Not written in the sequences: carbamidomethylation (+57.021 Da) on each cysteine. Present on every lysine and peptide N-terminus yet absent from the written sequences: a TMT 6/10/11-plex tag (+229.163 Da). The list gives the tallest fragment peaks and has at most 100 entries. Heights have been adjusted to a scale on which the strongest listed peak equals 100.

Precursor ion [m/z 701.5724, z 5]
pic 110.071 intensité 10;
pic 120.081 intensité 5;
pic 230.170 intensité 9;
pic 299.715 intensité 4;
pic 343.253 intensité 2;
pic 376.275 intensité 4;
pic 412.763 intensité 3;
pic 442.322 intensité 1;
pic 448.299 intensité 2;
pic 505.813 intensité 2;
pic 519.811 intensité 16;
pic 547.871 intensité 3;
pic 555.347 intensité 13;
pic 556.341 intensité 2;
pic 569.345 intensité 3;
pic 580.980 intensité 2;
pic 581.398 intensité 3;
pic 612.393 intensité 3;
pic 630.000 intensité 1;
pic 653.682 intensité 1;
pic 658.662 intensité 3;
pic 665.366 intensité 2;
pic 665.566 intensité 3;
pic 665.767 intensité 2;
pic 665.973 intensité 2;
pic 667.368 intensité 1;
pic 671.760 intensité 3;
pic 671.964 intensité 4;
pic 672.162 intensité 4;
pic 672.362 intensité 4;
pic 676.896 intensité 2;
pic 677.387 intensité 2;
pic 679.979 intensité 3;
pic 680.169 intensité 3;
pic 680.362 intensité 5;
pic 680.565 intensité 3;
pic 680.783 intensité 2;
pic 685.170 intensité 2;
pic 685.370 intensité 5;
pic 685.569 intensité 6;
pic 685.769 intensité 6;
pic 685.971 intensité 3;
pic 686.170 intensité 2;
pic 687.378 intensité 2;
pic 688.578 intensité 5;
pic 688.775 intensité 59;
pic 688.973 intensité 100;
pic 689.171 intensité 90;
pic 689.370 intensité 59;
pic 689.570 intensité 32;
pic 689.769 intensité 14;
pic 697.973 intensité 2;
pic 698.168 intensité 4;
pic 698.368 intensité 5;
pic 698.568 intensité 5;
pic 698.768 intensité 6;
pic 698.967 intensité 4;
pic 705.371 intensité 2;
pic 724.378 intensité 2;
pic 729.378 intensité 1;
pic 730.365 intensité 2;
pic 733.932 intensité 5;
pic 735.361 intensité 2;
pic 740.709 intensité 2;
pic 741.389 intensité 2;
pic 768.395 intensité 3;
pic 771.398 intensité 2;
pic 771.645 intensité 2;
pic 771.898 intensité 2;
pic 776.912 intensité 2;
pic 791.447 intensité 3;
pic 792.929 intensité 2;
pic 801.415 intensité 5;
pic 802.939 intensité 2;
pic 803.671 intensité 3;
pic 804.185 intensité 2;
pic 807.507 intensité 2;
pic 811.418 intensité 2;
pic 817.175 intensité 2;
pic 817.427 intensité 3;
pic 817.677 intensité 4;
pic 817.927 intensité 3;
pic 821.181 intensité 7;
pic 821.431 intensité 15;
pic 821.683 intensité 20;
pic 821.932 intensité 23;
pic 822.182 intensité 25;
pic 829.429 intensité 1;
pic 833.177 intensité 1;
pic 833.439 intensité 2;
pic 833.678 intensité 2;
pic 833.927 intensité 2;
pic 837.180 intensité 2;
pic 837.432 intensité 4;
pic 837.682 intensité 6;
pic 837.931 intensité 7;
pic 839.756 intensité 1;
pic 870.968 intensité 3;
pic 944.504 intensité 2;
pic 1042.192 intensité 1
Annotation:
y_1 376.275
y_5^2+ 547.871
y_6^2+ 612.393
y_8^2+ 733.932
y_10^2+ 870.968
y_10^3+ 580.980
y_11^2+ 944.504
y_11^3+ 630.000
y_12^3+ 653.682
y_14^3+ 740.709
b_1 343.253
b_2 442.322
b_3^2+ 299.715
b_5^2+ 412.763
b_7^2+ 519.811
b_8^2+ 569.345
b_3-NH3 581.398
prec-CH4SO^5+ 688.775
prec-H2O^5+ 697.973
prec-NH3^5+ 698.168
imm(H) 110.071
imm(F) 120.081
intact tag 230.170
prec-CH4SO^5+ isotope 688.973
prec-CH4SO^5+ 2nd isotope 689.171
prec-CH4SO^5+ 3rd isotope 689.370
prec-NH3^5+ isotope 698.368
prec-NH3^5+ 2nd isotope 698.568
prec-NH3^5+ 3rd isotope 698.768
Ranked matches:
  LVRPEVDVM(ox)CTAFHDNEETFLKK plus a sodium ion in place of a proton (+21.982 Da), site not determined (40%)
Neutral mass: 3502.826 Da

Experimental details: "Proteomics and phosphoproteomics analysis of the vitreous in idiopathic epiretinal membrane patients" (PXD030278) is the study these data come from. Sample species: Homo sapiens. Experimental condition: material: vitreous humor. Proteins were digested with trypsin. The peptide ions were fragmented by HCD; the mass spectrometer was Orbitrap Exploris 480.